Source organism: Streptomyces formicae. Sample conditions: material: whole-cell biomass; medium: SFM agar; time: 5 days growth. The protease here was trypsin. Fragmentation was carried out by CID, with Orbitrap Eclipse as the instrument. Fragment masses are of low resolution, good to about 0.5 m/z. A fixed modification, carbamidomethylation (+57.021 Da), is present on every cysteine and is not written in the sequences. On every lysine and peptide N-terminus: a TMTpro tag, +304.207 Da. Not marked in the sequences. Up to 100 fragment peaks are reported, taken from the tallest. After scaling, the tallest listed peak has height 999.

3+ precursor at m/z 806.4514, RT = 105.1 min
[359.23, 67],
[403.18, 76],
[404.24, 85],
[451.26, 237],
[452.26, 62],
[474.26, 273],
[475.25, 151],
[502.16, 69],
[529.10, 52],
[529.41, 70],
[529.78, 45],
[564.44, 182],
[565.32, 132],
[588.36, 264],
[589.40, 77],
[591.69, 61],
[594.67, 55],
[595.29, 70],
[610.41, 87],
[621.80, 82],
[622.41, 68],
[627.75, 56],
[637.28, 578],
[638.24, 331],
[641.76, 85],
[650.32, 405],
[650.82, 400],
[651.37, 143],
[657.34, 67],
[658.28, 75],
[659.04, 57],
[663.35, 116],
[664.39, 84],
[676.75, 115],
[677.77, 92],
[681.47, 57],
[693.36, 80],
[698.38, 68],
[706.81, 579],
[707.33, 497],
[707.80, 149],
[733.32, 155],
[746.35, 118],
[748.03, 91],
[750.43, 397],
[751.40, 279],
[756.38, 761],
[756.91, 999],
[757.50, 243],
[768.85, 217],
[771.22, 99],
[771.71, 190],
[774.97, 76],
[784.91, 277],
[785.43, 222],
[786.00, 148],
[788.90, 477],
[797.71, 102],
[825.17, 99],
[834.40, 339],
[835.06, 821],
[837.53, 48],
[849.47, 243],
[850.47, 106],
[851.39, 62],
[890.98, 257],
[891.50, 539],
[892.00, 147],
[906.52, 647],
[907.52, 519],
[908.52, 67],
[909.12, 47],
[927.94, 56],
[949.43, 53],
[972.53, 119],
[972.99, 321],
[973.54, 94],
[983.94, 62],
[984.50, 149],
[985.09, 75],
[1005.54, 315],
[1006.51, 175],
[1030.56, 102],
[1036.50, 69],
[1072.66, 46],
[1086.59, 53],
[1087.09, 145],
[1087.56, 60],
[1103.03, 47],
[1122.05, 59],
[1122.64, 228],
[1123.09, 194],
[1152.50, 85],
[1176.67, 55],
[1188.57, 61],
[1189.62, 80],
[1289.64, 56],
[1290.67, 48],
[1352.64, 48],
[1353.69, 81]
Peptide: VALPDQEAGGGLVGVLYDIAR - 90%
Elemental formula: C102[13C]7H178N26[15N]2O33
Share of listed intensity explained: 39%
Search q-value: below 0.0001
Protein: Protein YobA (KY5_3983, A0A291QBC0)
Residues the ladder does not order: A2-A8, A20-R21
Fragment assignments:
y3: 359.23
y4: 474.26
y5: 637.28
y6: 750.43
y7: 849.47
y8: 906.52
y9: 1005.54
y13: 1289.64
b1: 404.24
b10^2: 621.80
b11^2: 650.32
b12^2: 706.81
b13^2: 756.91
b14^2: 784.91
b15^2: 834.40
b16^2: 891.50
b17^2: 972.99
b19^2: 1087.09
b3 or y11^2: 588.36
y7 13C: 850.47
y9 13C: 1006.51
y13 13C: 1290.67